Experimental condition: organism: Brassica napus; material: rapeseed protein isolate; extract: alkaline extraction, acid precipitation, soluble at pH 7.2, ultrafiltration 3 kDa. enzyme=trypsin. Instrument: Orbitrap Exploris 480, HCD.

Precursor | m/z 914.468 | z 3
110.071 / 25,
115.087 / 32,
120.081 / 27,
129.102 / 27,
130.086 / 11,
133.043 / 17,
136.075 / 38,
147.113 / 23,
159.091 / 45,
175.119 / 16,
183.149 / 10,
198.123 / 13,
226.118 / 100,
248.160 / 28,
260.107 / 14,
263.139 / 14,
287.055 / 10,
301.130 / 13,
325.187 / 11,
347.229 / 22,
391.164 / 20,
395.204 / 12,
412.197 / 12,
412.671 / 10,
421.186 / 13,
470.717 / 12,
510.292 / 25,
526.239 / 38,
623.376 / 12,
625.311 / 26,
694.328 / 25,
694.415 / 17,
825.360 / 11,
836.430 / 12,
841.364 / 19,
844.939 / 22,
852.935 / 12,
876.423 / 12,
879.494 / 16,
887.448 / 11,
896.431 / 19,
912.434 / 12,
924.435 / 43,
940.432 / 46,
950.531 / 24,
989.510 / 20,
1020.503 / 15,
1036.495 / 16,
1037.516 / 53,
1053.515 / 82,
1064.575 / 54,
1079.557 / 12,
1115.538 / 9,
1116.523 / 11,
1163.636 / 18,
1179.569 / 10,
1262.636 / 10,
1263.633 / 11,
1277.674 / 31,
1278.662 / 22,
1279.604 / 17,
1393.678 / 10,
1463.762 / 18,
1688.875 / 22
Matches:
1. GSIHNNAM[Oxidation]VLPQWNVNANAALYVTK	99%
Monoisotopic mass: 2740.3755 Da; Bond coverage: 17 of 24; Measured neutral mass: 2740.382 Da; Residues whose order the peaks leave open: G1-H4, N5-A7, P11-Q12, N18-A19
Interpreted peaks:
226.118 PQ internal
1053.515 b10
1064.575 y10
940.432 b9
159.091 immonium W
136.075 immonium Y
526.239 PQWN internal
1277.674 y12
248.160 y2
129.102 y1-H2O
625.311 PQWNV internal
510.292 y4
694.328 b7
110.071 immonium H
950.531 y9
147.113 y1
844.939 y15++
347.229 y3
1688.875 y15
989.510 b10-CH4SO
841.364 b8
896.431 b16++
1463.762 y13
1163.636 y11
694.415 y6
879.494 y8
1036.495 b10-NH3
263.139 YV internal
421.186 b8++
301.130 WN internal
198.123 PQ-CO internal
395.204 b4
912.434 a9
836.430 y15-NH3++
470.717 b9++
412.197 PQW internal
623.376 y5
130.086 y1-NH3
412.671 b8-NH3++